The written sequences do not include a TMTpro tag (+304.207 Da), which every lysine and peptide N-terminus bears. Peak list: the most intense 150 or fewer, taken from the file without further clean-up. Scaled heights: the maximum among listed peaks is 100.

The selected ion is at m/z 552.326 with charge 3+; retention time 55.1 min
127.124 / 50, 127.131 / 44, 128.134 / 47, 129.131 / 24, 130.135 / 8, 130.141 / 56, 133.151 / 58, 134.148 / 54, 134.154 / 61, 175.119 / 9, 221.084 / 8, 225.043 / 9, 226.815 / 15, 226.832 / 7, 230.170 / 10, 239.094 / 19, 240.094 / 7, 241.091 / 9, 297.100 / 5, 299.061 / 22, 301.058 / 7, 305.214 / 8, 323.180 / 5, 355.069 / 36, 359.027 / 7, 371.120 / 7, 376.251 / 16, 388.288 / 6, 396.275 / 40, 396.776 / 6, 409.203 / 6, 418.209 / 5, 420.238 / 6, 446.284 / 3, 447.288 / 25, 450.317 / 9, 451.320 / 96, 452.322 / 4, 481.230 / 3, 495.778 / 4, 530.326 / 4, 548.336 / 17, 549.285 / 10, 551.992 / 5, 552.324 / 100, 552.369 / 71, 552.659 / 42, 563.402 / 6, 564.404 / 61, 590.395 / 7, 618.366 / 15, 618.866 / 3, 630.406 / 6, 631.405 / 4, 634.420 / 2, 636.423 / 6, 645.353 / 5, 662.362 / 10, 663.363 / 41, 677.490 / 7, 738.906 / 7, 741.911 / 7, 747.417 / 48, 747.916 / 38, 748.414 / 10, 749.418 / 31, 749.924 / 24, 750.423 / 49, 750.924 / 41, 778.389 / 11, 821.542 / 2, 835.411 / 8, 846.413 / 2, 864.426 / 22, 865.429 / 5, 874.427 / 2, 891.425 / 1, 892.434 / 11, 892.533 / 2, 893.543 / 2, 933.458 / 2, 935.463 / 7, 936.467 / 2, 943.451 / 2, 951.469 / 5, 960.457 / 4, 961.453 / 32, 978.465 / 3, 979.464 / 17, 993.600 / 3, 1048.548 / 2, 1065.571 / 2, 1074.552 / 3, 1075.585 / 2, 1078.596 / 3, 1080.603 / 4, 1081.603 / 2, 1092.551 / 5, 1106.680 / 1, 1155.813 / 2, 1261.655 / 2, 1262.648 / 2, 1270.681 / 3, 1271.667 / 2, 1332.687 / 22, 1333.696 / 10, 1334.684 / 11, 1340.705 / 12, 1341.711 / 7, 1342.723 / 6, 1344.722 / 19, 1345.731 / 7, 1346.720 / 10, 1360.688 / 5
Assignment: DELSDALKR - probable, 90%
Formula: C59[13C]14H125N15[15N]4O23
Calculated mass: 1653.9547 Da
Matched intensity: 39%
Bonds covered: 7 of 8
Observed mass: 1653.956 Da
Order not shown by the fragments: S4-D5
Fragment annotation: prec+++ at 552.324 | tag reporter at 134.154 | tag reporter at 133.151 | tag reporter at 130.141 | tag reporter at 134.148 | tag reporter at 127.124 | tag reporter at 128.134 | tag reporter at 127.131 | prec+++ isotope at 552.659 | y4++ at 396.275 | tag reporter at 129.131 | b5 at 864.426 | y8++ at 618.366 | b3 at 662.362 | b2 at 549.285 | y1 at 175.119 | tag reporter at 130.135 | whole tag at 305.214 | b6 at 935.463 | y2-NH3 at 590.395 | b1 at 420.238 | y4++ isotope at 396.776 | b5 isotope at 865.429 | y6 at 993.600 | y8++ isotope at 618.866 | b7 at 1048.548 | b5-H2O at 846.413 | b6 isotope at 936.467 | y7 at 1106.680
Probably mixed in: AATDNGGSLIK, 3+, precursor 552.33. Ions: b2 at 447.288 | y1 at 451.320 | b3 at 548.336 | y2 at 564.404 | b4 at 663.363 | y3 at 677.490 | y5 at 821.542

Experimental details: Proteolysis was carried out with trypsin. Data acquired on Orbitrap Fusion Lumos.